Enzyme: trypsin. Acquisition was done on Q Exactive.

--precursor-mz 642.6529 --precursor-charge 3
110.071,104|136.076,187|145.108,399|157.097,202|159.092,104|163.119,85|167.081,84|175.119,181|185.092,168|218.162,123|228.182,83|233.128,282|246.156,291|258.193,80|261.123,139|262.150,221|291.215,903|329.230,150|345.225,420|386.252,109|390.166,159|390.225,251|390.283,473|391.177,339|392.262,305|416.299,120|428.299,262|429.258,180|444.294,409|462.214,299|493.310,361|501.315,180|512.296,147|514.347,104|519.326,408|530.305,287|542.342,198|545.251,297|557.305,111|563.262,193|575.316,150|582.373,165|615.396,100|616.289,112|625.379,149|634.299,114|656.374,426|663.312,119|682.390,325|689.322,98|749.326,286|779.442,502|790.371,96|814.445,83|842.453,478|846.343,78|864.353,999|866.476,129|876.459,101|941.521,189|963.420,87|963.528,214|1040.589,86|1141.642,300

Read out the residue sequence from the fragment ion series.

Precursor record: m/z 642.6529 | charge 3+ | neutral mass 1924.937 Da.

y ions, from the C-terminus, starting at water plus a proton (19.018):
y1 291.215: +272.197 = K(+144.10)
y2 390.283: +99.068 = V
y3 519.326: +129.043 = E
y4 682.390: +163.064 = Y
y5 779.442: +97.052 = P
y6 866.476: +87.034 = S
y7 963.528: +97.052 = P
From the last y ion to the intact peptide (MH+): 962.42 = residues not identified by this step

Series: b; read from: N-terminus; start: a proton (1.007):
b2 391.177: +390.170 = a gap (could be D + M, after taking off the terminal +144.10, in either order)
b3 462.214: +71.037 = A
b4 563.262: +101.048 = T
b5 634.299: +71.037 = A
b6 749.326: +115.027 = a gap consistent with D
b7 864.353: +115.027 = D
b8 963.420: +99.067 = V

Combined: (390.170 Da)ATA(115.027 Da)DVPSPYEVK(+144.10). These steps give only the mass of each gap.

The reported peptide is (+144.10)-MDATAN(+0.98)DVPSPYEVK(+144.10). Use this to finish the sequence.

390.170 = (+144.10)-MD (calculated 390.169)
115.027 = N(+0.98) (calculated 115.027)
Calculated mass 1924.933 Da; observed 1924.937 Da.

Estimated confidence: 0.99
Fragment assignments:
291.215 y1
390.283 y2
519.326 y3
682.390 y4
779.442 y5
390.225 y5(2+)
866.476 y6
963.528 y7
391.177 b2
462.214 b3
563.262 b4
634.299 b5
749.326 b6
864.353 b7
963.420 b8
501.315 y3-H2O
545.251 b4-H2O
616.289 b5-H2O
846.343 b7-H2O
157.097 int. PS-CO
167.081 int. PS-H2O
185.092 int. PS
233.128 int. PY-CO
261.123 int. PY
390.166 int. PYE
136.076 imm Y
145.108 whole tag